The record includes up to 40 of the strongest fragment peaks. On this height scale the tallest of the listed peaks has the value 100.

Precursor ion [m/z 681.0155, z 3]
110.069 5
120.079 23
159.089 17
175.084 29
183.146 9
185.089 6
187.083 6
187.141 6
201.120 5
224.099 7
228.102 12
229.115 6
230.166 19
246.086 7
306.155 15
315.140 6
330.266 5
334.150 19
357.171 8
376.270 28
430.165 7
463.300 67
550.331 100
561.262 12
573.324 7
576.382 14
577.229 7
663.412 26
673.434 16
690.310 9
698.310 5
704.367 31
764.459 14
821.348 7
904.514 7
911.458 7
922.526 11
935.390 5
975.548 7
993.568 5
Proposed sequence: FWQDLMNIAGTTLSSK[+229.1629]
Reliability: near certain, 99%
Mods: a TMT 6/10/11-plex tag on K16; Monoisotopic mass: 2040.0553 Da; Matched intensity: 70%; Cleavages seen: 12 of 15; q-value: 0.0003; From protein: T-complex protein 1 subunit beta (Cct2, P80314); Organism: Mus musculus; Stretches of unproven order: F1-W2, Q3-D4, G10-T11
Interpreted peaks:
  120.08 Imm-F
  159.09 Imm-W
  201.12 internal LS
  229.12 internal DL
  230.17 cleaved tag
  246.09 internal MN
  306.16 a2
  315.14 internal WQ
  334.15 b2
  357.17 internal QDL
  376.27 y1
  430.17 internal WQD
  463.30 y2
  550.33 y3
  577.23 b4
  663.41 y4
  690.31 b5
  764.46 y5
  821.35 b6
  904.51 y7-H2O
  922.53 y7
  935.39 b7
  975.55 y8-H2O
  993.57 y8

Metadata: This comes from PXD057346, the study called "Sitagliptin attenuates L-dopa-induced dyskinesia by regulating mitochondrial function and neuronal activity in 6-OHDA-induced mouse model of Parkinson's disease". The origin of the sample is Mus musculus. The sample: run type: fraction series; material: striatum; mixed conditions: vehicle + L-dopa and sitagliptin + L-dopa; fraction: fraction 05. The protease used was trypsin. Spectra were acquired by HCD fragmentation; the instrument was Orbitrap Exploris 240.